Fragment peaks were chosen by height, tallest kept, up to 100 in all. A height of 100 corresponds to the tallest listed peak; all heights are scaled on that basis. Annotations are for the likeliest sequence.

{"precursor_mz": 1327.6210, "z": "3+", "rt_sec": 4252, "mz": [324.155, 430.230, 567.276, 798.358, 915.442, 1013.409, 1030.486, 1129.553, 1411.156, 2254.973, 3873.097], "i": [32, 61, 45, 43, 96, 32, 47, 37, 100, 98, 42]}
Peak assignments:
mz,ion
430.230,y4
1030.486,y9
1129.553,y10
1411.156,y27++
915.442,b10
798.358,b9-H2O
324.155,PPE internal
567.276,PPETAA internal
Peptide matches:
  AAIEESGSAVSASPPETAAPADGDVEEAEIVDENKNPDAK, 60%

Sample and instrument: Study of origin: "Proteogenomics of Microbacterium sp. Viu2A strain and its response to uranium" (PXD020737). Sampled organism(s): Microbacterium sp. Recorded for this sample: strain: Viu2A. Digestion enzyme: trypsin. The instrument was Q Exactive HF.